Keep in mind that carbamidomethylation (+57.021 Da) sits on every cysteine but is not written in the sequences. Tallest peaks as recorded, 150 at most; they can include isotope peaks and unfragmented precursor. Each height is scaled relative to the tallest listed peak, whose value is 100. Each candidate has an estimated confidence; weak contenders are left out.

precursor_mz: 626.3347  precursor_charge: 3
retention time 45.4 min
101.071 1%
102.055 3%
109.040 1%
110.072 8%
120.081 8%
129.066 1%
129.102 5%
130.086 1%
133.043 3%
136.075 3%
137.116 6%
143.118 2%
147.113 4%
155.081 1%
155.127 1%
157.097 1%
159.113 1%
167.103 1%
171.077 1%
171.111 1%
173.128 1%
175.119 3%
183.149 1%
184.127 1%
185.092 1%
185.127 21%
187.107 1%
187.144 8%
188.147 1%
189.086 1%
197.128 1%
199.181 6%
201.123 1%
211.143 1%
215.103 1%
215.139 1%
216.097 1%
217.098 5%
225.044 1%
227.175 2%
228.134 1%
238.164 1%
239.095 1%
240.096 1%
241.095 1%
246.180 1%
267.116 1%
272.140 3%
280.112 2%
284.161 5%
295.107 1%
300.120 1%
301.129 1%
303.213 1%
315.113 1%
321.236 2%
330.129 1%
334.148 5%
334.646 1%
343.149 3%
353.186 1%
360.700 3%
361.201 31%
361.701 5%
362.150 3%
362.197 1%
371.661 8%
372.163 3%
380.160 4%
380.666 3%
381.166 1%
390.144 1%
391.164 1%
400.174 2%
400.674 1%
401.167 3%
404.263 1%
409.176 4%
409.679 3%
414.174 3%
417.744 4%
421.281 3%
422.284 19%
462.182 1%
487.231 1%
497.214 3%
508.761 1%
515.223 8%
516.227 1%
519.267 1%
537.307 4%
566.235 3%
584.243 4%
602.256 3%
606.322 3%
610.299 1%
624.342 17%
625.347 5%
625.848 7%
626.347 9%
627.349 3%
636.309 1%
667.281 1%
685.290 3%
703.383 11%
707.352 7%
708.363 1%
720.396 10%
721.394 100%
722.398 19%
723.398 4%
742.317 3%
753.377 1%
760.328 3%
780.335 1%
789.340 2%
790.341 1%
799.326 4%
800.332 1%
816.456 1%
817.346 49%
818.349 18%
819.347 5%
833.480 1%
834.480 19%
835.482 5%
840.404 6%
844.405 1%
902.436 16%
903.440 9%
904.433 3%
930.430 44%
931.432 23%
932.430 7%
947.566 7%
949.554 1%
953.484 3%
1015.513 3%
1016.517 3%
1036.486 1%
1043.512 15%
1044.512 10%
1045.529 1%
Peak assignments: no assignments
Shortlist: no peptide assigned

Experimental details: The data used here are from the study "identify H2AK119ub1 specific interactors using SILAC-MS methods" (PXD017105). The sample analysed here came from Homo sapiens. The study seeks nuclear proteins that bind specifically to nucleosomes carrying H2A lysine 119 monoubiquitination. Immobilised unmodified H2A or H2AK119ub1 mononucleosomes were incubated with SILAC light or heavy 293T nuclear extracts, and the pull-downs were combined and analysed in forward and label-swapped reverse experiments, each in duplicate. Sample details: strain: HEK293T; material: nuclear extract pull-down; extract: mononucleosome pull-down, in-gel digest; bait: H2AK119ub1 mononucleosome and unmodified H2A mononucleosome mixed. The proteins were cleaved with trypsin. Spectra were recorded on Q Exactive using HCD fragmentation.